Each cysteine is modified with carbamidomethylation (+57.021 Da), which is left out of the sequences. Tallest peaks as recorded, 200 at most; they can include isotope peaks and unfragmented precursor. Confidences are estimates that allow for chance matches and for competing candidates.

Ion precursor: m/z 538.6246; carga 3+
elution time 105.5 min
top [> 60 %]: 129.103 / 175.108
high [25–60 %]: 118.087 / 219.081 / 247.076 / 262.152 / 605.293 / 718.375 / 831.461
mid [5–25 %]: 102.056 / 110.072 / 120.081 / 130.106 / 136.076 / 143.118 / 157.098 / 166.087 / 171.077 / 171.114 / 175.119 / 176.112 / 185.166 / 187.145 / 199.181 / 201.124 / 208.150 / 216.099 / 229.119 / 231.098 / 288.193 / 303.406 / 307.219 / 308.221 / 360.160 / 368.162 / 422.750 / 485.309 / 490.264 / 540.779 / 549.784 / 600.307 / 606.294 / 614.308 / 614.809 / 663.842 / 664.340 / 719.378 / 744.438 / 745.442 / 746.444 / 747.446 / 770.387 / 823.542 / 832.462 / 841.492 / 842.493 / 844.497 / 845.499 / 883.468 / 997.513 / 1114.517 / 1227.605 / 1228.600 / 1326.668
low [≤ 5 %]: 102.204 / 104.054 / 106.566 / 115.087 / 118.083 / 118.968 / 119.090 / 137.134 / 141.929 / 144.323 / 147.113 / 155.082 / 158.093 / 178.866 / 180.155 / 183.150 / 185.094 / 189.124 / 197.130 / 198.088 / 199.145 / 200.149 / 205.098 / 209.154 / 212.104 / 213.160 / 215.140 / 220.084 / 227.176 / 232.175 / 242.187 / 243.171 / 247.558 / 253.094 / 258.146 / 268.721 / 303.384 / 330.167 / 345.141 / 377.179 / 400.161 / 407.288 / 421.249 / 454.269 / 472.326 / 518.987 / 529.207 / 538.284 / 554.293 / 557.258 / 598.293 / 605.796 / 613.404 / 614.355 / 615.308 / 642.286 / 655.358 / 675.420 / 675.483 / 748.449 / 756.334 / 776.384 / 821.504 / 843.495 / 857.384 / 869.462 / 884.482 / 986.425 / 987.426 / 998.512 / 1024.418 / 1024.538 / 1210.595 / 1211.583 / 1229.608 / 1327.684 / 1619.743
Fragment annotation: 175.108 y2, 118.087 y1, 1227.605 b10, 120.081 imm(F), 614.308 b10^2+, 614.809 b10^2+ isotope, 663.842 b11^2+, 1228.600 b10 isotope, 157.098 y2-H2O, 102.056 imm(E), 110.072 imm(H), 997.513 b8, 288.193 y3, 770.387 b6, 176.112 y2 isotope, 1326.668 b11, 883.468 b7, 549.784 b9^2+, 540.779 b9-H2O^2+, 664.340 b11^2+ isotope, 330.167 internal-TEV, 998.512 b8 isotope, 655.358 b5, 1229.608 b10 2nd isotope, 119.090 y1 isotope, 529.207 internal-EFHD, 242.187 b2, 345.141 internal-NTE, 400.161 internal-FHD, 615.308 b10^2+ 2nd isotope
Putative peptide: IKEFHDINTEVLGV - very high
Modifications: none
Theoretical neutral mass: 1612.8461 Da
Backbone bonds with an ion: 10 of 13
Neutral mass: 1612.852 Da
Peptide ends: one end was not made by the enzyme

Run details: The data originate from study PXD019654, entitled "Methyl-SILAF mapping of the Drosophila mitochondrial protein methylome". In terms of species, the sample is from Drosophila melanogaster. Enzyme used for proteolysis: trypsin. The method of fragmentation was HCD.